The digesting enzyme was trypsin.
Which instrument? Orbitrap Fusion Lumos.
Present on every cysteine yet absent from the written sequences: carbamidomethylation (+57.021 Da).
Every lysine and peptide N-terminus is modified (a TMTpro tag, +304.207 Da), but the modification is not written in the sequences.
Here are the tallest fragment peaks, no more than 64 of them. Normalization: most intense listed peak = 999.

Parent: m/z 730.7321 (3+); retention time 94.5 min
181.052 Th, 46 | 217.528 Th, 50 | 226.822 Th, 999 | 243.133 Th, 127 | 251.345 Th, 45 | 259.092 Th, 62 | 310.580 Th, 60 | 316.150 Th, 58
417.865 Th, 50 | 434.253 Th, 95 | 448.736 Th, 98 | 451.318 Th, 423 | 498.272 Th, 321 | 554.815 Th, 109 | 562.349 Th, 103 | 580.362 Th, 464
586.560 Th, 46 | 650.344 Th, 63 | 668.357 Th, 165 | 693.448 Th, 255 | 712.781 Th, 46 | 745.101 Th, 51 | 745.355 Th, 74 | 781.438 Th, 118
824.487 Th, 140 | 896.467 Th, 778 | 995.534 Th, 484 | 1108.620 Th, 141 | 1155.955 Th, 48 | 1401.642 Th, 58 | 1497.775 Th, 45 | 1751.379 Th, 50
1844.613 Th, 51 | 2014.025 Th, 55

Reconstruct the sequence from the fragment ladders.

For the precursor at m/z 730.7321 in charge state 3+, the neutral mass is 2189.174 Da.

y ions read from the C-terminal end; the starting point is water plus a proton (19.018):
y1 451.318: +432.300 = K(+304.21)
y2 580.362: +129.044 = E
y3 693.448: +113.086 = L/I
y4 824.487: +131.039 = M
MH+ exceeds the last y ion by 1365.69, corresponding to residues left unassigned

From a start of one proton (1.007), the b ions read from the N-terminal end:
b1 434.253: +433.246 = E with the terminal +304.21
b3 668.357: +234.104 = a mass that would fit A + Y, or F + S, or H + P
b4 781.438: +113.081 = L/I
b5 896.467: +115.029 = D
b6 995.534: +99.067 = V
b7 1108.620: +113.086 = L/I

Across the two ladders, b 1108.620 to the complement of y 824.487: 258.08 = a gap consistent with E + E

Result: E{234.104}LDVL{258.08}MLEK, incomplete where a mass is shown. Mass does not tell L from I, so L stands for either.

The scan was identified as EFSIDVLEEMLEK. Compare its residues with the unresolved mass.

234.104: FS, 234.100 by calculation
258.08: EE, 258.085 by calculation
Whole peptide: calculated 2189.179 Da, measured 2189.174.

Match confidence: firm, 99%
Ions assigned: 451.318 -> y1, 580.362 -> y2, 693.448 -> y3, 824.487 -> y4, 434.253 -> b1, 668.357 -> b3, 781.438 -> b4, 896.467 -> b5, 995.534 -> b6, 1108.620 -> b7, 562.349 -> y2-H2O, 650.344 -> b3-H2O, 243.133 -> LE internal, 259.092 -> EE internal, 316.150 -> SID internal